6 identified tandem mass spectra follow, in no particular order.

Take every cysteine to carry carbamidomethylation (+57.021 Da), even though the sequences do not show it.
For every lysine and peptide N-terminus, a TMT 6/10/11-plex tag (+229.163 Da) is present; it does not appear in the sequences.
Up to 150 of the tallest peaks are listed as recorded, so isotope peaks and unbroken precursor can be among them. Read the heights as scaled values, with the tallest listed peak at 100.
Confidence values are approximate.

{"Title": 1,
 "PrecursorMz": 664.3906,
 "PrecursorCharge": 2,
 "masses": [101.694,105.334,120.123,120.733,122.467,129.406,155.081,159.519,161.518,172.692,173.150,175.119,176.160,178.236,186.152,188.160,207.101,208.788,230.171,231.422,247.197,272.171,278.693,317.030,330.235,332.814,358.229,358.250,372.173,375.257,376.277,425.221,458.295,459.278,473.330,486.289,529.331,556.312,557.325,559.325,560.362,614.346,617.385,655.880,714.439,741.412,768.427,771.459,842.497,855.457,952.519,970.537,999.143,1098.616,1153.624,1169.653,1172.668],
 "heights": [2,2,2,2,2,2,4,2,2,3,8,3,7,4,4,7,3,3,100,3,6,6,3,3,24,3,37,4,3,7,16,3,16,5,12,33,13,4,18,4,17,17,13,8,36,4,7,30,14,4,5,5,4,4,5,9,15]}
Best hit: QQAGPGPSK - 0.99
Precursor mass error: +0.4 ppm; Share of listed intensity explained: 70%; Backbone bonds with an ion: 7 of 8; Observed mass: 1326.767 Da
Assignments: 230.17 (cleaved tag); 358.23 (b1); 714.44 (y5); 486.29 (b2); 771.46 (y6); 330.24 (a1); 557.33 (b3); 614.35 (b4); 560.36 (y3); 376.28 (y1); 458.30 (a2); 842.50 (y7); 529.33 (a3); 617.39 (y4); 655.88 (p-NH3^2+); 768.43 (b6); 952.52 (b8); 155.08 (GP internal)

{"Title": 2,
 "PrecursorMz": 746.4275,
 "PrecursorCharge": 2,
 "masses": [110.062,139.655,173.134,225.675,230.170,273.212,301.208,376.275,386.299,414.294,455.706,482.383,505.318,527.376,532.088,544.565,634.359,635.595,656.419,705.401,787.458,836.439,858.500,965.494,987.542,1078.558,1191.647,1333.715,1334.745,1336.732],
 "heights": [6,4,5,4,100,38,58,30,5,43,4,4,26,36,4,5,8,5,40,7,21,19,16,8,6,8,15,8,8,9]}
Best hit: ALLEMAEEK - 0.99
Precursor mass error: -1.0 ppm; Share of listed intensity explained: 88%; Backbone bonds with an ion: 8 of 8; Observed mass: 1490.840 Da
Assignments: 230.17 (cleaved tag); 301.21 (b1); 414.29 (b2); 656.42 (b4); 273.21 (a1); 527.38 (b3); 376.28 (y1); 505.32 (y2); 787.46 (b5); 836.44 (y5); 858.50 (b6); 1191.65 (y8); 965.49 (y6); 634.36 (y3); 1078.56 (y7); 705.40 (y4); 987.54 (b7); 386.30 (a2)

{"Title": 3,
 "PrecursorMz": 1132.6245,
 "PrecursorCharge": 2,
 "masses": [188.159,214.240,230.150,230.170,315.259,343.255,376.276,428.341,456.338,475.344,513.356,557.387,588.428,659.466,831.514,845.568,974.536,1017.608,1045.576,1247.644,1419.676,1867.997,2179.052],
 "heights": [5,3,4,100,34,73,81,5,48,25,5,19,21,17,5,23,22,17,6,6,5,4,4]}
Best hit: LITSNTDASDGDSVALVK - 0.99
Precursor mass error: +1.4 ppm; Share of listed intensity explained: 93%; Backbone bonds with an ion: 11 of 17; Observed mass: 2263.234 Da
Assignments: 230.17 (cleaved tag); 376.28 (y1); 343.26 (b1); 456.34 (b2); 315.26 (a1); 475.34 (y2); 845.57 (y6); 974.54 (b7); 588.43 (y3); 557.39 (b3); 1017.61 (y8); 659.47 (y4); 1045.58 (b8); 428.34 (a2); 1419.68 (b12)

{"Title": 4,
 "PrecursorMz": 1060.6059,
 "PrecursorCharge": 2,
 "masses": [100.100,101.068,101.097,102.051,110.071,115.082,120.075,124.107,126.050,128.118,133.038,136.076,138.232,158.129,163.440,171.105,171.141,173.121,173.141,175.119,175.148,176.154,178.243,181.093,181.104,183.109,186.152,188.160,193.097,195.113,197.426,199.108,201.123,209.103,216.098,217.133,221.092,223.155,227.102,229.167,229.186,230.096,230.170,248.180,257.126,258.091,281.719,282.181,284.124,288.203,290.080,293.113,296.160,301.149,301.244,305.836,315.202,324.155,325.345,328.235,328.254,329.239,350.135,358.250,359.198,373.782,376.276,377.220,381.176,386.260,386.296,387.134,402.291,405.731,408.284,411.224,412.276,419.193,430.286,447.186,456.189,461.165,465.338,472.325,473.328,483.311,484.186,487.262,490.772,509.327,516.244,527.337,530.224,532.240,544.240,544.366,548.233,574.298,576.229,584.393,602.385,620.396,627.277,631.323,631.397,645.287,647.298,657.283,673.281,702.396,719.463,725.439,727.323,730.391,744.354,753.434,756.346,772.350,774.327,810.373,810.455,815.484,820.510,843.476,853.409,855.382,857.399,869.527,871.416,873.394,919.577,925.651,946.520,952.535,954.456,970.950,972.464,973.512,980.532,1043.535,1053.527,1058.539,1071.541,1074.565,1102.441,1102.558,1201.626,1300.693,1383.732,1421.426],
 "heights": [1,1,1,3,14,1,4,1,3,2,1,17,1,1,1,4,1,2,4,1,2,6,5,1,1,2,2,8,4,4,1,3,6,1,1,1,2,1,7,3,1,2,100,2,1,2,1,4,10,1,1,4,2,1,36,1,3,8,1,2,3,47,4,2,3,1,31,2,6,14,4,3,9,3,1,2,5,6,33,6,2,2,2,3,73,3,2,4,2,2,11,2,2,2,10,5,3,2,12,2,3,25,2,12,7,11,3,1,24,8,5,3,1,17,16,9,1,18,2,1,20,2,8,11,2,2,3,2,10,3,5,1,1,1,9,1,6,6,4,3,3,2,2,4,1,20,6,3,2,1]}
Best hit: VTPPEGYEVVTVFPK - 0.99
Precursor mass error: +0.1 ppm; Share of listed intensity explained: 61%; Backbone bonds with an ion: 13 of 14; Observed mass: 2119.197 Da
Assignments: 230.17 (cleaved tag); 473.33 (y2); 329.24 (b1); 301.24 (a1); 430.29 (b2); 376.28 (y1); 620.40 (y3); 673.28 (PPEGYE internal); 1102.56 (b8); 810.46 (b6); 136.08 (immonium Y); 576.23 (PEGYE internal); 284.12 (PEG internal); 544.24 (PPEGY internal); 753.43 (b5); 402.29 (a2); 820.51 (y5); 324.16 (PPE internal); 227.10 (PE internal); 447.19 (PEGY internal); 973.51 (b7); 1201.63 (b9); 381.18 (PPEG internal); 201.12 (VT internal); 919.58 (y6); 412.28 (b2-H2O); 719.46 (y4); 350.14 (EGY internal); 195.11 (PP internal); 193.10 (GY-CO internal); 293.11 (YE internal); 1074.57 (a8); 199.11 (TP internal); 725.44 (a5); 1300.69 (b10); 602.39 (y3-H2O); 1383.73 (b11-H2O); 527.34 (b3); 296.16 (TPP internal); 509.33 (b3-H2O); 221.09 (GY internal)

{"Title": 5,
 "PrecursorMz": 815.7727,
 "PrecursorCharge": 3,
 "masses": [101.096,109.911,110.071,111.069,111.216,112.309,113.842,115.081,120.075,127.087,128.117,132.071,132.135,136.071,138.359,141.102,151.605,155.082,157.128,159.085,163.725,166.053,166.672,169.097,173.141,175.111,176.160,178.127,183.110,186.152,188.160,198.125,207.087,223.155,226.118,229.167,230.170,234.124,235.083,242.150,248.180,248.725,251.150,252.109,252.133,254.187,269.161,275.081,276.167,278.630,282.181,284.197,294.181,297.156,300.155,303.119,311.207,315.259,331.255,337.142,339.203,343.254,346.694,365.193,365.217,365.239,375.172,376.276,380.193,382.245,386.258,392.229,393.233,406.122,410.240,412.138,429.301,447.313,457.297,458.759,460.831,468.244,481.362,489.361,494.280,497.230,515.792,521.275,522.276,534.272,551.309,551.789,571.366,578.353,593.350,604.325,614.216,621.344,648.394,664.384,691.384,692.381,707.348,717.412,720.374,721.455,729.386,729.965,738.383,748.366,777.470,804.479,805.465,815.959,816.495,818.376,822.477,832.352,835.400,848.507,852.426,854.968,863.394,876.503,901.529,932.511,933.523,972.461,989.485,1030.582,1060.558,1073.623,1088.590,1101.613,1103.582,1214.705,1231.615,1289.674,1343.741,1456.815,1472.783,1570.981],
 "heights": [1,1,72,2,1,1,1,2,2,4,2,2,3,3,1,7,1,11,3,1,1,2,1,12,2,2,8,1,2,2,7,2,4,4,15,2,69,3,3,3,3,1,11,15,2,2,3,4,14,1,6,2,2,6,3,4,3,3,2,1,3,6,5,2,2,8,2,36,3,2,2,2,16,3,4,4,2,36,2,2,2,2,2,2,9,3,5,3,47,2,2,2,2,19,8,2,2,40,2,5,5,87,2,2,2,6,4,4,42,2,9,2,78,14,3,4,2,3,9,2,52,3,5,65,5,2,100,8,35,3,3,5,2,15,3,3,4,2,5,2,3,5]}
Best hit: YEVALAGPALELHNCMAK - 0.99
Precursor mass error: +0.0 ppm; Share of listed intensity explained: 80%; Backbone bonds with an ion: 17 of 17; Observed mass: 2444.296 Da
Assignments: 933.52 (b7); 692.38 (b4); 805.47 (b5); 110.07 (immonium H); 230.17 (cleaved tag); 876.50 (b6); 852.43 (y5); 522.28 (b2); 738.38 (y4); 621.34 (b3); 447.31 (y2); 376.28 (y1); 989.49 (y6); 578.35 (y3); 393.23 (b1); 226.12 (AGP internal); 252.11 (HN internal); 1101.61 (b9); 169.10 (PA internal); 155.08 (GP internal); 251.15 (LH internal); 835.40 (y5-NH3); 777.47 (a5); 494.28 (a2); 972.46 (y6-NH3); 593.35 (a3); 365.24 (a1); 141.10 (PA-CO internal); 282.18 (PAL internal); 297.16 (AGPA internal); 1073.62 (a9); 664.38 (a4); 1343.74 (b11); 223.16 (LH-CO internal); 127.09 (GP-CO internal); 275.08 (NC internal); 1231.62 (y8); 412.14 (HNC internal); 339.20 (LAGP internal); 242.15 (LAG internal); 406.12 (NCM internal); 380.19 (ELH internal); 1214.71 (b10); 1030.58 (b8); 300.16 (EVA internal); 1456.82 (b12); 429.30 (y2-H2O); 551.79 (y7^2+); 365.19 (LHN internal); 848.51 (a6); 284.20 (VAL internal); 720.37 (y4-H2O)

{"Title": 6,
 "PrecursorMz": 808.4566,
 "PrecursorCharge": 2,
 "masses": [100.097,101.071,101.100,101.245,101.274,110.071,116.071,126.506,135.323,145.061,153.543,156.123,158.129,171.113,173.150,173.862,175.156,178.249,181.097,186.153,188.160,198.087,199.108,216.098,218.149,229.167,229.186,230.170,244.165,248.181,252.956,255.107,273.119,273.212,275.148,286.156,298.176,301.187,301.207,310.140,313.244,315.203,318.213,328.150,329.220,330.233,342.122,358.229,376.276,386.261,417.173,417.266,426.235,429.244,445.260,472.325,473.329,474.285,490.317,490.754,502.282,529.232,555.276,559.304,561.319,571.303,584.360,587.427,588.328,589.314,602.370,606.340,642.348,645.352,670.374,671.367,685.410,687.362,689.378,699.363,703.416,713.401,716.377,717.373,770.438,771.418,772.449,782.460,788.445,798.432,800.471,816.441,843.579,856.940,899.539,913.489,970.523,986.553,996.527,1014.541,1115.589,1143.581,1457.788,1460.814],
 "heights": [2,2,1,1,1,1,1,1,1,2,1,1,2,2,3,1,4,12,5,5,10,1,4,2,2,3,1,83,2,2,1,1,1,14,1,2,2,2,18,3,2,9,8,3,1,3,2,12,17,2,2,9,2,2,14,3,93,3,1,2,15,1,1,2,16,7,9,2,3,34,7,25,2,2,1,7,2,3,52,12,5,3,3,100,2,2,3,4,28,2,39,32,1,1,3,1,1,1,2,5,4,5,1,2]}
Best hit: AGSGSQVPTEPK - 0.99
Precursor mass error: +0.2 ppm; Share of listed intensity explained: 81%; Backbone bonds with an ion: 11 of 11; Observed mass: 1614.899 Da
Assignments: 717.37 (b6); 473.33 (y2); 230.17 (cleaved tag); 689.38 (a6); 800.47 (y5); 589.31 (b5); 816.44 (b7); 788.45 (a7); 301.21 (b1); 376.28 (y1); 561.32 (a5); 502.28 (b4); 273.21 (a1); 445.26 (b3); 699.36 (b6-H2O); 358.23 (b2); 417.27 (a3); 584.36 (y3-H2O); 571.30 (b5-H2O); 602.37 (y3); 1143.58 (b10); 703.42 (y4); 1014.54 (b9); 181.10 (PT-H2O internal); 782.46 (y5-H2O); 199.11 (PT internal); 1115.59 (a10); 328.15 (PTE internal); 899.54 (y6); 310.14 (PTE-H2O internal); 474.29 (a4); 330.23 (a2); 171.11 (PT-CO internal); 101.07 (immonium Q); 145.06 (GS internal); 298.18 (VPT internal); 996.53 (b9-H2O); 216.10 (SQ internal); 798.43 (b7-H2O); 426.24 (QVPT internal); 685.41 (y4-H2O); 913.49 (b8); 986.55 (a9); 255.11 (GSQ-H2O internal); 273.12 (GSQ internal); 198.09 (SQ-H2O internal)

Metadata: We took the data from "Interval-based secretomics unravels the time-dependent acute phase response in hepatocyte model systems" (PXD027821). Origin (species): Homo sapiens. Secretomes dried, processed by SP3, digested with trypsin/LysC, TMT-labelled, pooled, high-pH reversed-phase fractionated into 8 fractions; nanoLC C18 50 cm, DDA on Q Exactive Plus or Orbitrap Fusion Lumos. The digestion used trypsin.